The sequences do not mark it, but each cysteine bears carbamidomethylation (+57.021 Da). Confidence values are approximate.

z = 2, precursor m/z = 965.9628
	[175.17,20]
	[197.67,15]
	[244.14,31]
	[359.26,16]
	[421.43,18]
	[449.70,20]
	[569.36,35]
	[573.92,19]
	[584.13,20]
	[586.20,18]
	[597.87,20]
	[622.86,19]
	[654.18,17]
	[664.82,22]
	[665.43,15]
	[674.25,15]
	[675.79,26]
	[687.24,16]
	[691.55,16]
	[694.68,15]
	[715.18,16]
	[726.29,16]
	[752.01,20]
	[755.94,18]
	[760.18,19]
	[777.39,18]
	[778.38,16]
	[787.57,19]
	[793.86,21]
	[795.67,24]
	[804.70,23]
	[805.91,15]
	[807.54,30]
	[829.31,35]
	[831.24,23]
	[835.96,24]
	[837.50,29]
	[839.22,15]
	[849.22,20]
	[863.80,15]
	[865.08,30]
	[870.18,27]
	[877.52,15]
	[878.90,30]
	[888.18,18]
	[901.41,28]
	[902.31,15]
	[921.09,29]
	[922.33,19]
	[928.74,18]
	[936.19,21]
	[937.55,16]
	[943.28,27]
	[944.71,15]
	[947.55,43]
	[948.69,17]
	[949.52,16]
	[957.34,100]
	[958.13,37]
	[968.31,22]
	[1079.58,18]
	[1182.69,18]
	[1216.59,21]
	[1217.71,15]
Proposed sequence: SRDVQEAMQHQAEFVR, near certain, 98%
Molecular formula: C80H127N27O27S; Error: -0.3 ppm; Matched intensity: 24%; Bonds covered: 8 of 15; Order not fixed by the main ion series: S1-R2, V4-Q5, A7-H10, Q11-E13
Ions assigned: 957.34 = precursor-H2O++, 569.36 = b(5)-NH3+, 829.31 = b(14)++, 244.14 = b(2)+, 1216.59 = y(10)+, 175.17 = y(1)+, 421.43 = y(3)+, 1182.69 = b(10)+, 586.20 = b(5)+, 715.18 = b(6)+, 359.26 = b(3)+, 1217.71 = y(10)+ iso1

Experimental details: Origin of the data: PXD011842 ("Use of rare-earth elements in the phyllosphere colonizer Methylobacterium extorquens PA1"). The sample comes from Methylorubrum extorquens PA1. The protease used was trypsin. Fragmentation by HCD; spectra measured on Orbitrap Fusion. Fragment m/z values are accurate only to about 0.5.